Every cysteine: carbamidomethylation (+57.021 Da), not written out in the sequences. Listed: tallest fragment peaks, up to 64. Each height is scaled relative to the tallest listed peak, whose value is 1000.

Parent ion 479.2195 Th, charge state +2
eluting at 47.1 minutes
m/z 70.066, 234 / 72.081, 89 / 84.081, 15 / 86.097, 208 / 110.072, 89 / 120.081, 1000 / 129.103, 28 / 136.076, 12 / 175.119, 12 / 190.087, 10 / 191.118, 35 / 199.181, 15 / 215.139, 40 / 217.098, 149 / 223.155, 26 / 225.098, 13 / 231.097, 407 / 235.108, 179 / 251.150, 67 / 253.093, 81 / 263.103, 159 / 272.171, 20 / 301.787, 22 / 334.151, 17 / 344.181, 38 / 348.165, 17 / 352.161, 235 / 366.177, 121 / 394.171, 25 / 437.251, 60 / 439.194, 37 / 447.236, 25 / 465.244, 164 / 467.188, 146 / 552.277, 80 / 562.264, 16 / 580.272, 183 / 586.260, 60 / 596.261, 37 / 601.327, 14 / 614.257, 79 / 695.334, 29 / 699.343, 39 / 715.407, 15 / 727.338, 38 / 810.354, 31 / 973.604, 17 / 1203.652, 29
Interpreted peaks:
231.10: y2+
344.18: y3+
596.26: y5+
695.33: y6+
348.17: y6++
810.35: y7+
263.10: b2+
614.26: b5+
727.34: b6+
235.11: a2+
586.26: a5+
699.34: a6+
223.16: HL-CO internal
225.10: DH-CO internal
251.15: HL internal
253.09: DH internal
352.16: VDH internal
366.18: DHL internal
465.24: VDHL internal
467.19: DVDH internal
70.07: Imm-P
72.08: Imm-V
86.10: Imm-L/I
110.07: Imm-H
120.08: Imm-F
Assignment: FDVDHLPD
How sure: very likely, 95%
Modifications: none | Molecular formula: C43H60N10O15 | Monoisotopic mass: 956.4240 Da | Mass error: +0.5 ppm | Backbone bonds with an ion: 5 of 7 | Protein: Thioredoxin domain-containing protein (SMACR_04684, A0A8S8ZNI7)

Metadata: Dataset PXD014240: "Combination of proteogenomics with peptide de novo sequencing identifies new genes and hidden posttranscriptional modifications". Species: Sordaria macrospora. The sample: strain: R19027 (wild type); genotype: wild type; genome: PRJNA391581; material: mycelium; time: 7 days; medium: BMM liquid medium; method: trypsin digestion, pH 8. The peptides result from digestion with trypsin.